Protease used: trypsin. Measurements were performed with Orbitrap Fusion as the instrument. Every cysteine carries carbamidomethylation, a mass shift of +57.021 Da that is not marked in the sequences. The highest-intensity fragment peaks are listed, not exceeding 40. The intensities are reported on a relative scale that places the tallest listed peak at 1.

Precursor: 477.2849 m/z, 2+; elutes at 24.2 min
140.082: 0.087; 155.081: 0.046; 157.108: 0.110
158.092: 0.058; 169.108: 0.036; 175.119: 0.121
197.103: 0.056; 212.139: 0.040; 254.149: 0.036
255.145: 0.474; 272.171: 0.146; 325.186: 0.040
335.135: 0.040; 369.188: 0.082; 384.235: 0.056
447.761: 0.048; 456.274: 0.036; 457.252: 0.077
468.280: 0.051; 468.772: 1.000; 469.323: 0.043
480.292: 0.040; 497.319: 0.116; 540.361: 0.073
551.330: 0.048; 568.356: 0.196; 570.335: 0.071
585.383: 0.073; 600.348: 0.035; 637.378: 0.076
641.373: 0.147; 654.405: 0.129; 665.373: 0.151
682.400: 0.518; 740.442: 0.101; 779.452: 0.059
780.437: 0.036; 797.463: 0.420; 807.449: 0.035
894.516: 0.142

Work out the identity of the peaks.
y1 (175.119), y2 (272.171), y4 (457.252), y5 (570.335), y6 (641.373), y7 (740.442), y8 (797.463), b4 (384.235), b5 (497.319), b6 (568.356), b7 (682.400), b8 (779.452), y1-H2O (157.108), y1-NH3 (158.092), y2-NH3 (255.145), y3-NH3 (369.188), y8-NH3 (780.437), b2-NH3 (197.103), b5-NH3 (480.292), b6-NH3 (551.330), b7-NH3 (665.373), a5 (469.323), a6 (540.361), a7 (654.405), precursor-H2O++ (468.280), precursor-NH3++ (468.772)

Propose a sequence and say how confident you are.
RGVAIANPR (99%)

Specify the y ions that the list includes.
y1, y2, y4, y5, y6, y7 and y8.

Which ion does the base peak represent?
The identity of the m/z 468.772 peak is precursor-NH3++: the whole peptide after loss of ammonia.

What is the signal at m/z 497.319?
Peak at m/z 497.319, assigned b5: the first 5 residues (RGVAI), charge 1+.

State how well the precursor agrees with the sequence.
The theoretical m/z is 477.2856, which gives an error of -1.5 ppm.